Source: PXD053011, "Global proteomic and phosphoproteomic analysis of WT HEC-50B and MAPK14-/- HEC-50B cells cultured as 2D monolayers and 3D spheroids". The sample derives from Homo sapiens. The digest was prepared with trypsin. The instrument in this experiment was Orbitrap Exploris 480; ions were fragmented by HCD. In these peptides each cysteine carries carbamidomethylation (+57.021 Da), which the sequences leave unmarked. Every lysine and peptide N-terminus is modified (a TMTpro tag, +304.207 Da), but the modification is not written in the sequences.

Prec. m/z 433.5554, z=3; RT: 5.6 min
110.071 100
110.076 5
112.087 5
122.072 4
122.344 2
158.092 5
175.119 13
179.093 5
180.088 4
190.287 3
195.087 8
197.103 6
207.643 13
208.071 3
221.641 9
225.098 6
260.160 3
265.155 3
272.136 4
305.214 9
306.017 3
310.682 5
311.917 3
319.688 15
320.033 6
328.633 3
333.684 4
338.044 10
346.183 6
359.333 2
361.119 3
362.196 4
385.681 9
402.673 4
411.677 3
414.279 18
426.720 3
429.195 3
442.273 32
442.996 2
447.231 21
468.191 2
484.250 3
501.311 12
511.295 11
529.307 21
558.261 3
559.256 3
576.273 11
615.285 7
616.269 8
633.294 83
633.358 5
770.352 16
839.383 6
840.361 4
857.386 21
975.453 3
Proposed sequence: HSHGETGNR - 0.99
Modified residues: only the fixed ones
Explained intensity: 80%
Cleavages seen: 7 of 8
From protein: ATP-dependent RNA helicase DDX42 (DDX42, Q86XP3)
Position in protein: 819-827
Observed mass: 1297.644 Da
Order not shown by the fragments: G7-N8
Annotated peaks:
m/z 175.119: y(1)
m/z 346.183: y(3)
m/z 447.231: y(4)
m/z 576.273: y(5)
m/z 633.294: y(6)
m/z 770.352: y(7)
m/z 385.681: y(7)++
m/z 857.386: y(8)
m/z 429.195: y(8)++
m/z 442.273: b(1)
m/z 221.641: b(1)++
m/z 529.307: b(2)
m/z 265.155: b(2)++
m/z 333.684: b(3)++
m/z 362.196: b(4)++
m/z 426.720: b(5)++
m/z 158.092: y(1)-NH3
m/z 272.136: y(2)-NH3
m/z 558.261: y(5)-H2O
m/z 615.285: y(6)-H2O
m/z 616.269: y(6)-NH3
m/z 839.383: y(8)-H2O
m/z 840.361: y(8)-NH3
m/z 511.295: b(2)-H2O
m/z 414.279: a(1)
m/z 501.311: a(2)
m/z 195.087: int. HG
m/z 197.103: int. SH-CO
m/z 225.098: int. SH
m/z 110.071: immonium H
m/z 112.087: immonium R-NH3
m/z 305.214: whole tag